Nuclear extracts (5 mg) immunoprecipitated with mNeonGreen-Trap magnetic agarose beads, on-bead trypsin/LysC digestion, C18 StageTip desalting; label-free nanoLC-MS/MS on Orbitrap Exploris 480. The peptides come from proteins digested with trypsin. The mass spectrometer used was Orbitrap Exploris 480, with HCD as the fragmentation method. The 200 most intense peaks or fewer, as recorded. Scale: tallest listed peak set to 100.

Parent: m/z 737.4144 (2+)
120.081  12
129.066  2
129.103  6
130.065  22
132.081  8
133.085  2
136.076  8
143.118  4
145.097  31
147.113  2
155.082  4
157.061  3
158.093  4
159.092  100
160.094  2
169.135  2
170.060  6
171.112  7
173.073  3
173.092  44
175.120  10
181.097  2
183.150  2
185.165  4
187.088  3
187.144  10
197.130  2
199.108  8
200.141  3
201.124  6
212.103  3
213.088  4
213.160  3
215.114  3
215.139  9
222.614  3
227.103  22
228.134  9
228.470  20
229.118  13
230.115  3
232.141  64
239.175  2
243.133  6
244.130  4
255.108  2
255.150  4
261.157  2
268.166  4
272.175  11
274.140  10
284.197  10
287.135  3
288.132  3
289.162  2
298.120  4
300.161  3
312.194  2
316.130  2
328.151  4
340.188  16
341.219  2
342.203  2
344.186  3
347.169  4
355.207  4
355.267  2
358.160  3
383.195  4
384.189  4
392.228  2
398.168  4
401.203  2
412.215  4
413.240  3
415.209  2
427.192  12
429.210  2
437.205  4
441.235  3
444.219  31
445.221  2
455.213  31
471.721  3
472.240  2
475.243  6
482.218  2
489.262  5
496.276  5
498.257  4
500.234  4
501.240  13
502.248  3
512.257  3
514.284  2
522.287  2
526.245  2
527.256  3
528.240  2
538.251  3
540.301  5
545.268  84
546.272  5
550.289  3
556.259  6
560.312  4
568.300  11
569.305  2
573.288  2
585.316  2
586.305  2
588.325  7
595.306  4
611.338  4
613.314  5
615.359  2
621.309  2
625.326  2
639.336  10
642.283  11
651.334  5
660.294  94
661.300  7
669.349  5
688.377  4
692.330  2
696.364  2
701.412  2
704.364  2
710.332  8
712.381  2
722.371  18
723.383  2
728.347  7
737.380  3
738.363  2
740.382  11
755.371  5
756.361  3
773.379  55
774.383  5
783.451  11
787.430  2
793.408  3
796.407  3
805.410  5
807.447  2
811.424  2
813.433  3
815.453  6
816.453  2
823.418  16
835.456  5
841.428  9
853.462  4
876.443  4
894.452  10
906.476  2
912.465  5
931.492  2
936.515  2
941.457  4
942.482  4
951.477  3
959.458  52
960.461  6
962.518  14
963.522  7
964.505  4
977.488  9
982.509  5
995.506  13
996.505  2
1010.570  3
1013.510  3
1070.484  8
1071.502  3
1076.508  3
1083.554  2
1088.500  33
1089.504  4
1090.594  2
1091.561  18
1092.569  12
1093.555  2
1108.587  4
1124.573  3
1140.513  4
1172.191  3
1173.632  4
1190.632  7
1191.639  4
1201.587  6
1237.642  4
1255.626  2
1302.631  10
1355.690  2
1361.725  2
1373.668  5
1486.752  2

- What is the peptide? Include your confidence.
  LGLVEFNILWNR
Confidence: firm

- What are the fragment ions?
  120.08 F immonium, 143.12 a2, 158.09 y1-NH3, 159.09 W immonium, 160.09 W immonium iso1, 171.11 b2, 175.12 y1, 284.20 b3, 289.16 y2, 475.24 y3, 588.33 y4, 701.41 y5, 815.45 y6, 816.45 y6 iso1, 962.52 y7, 963.52 y7 iso1, 1091.56 y8, 1092.57 y8 iso1, 1190.63 y9, 1191.64 y9 iso1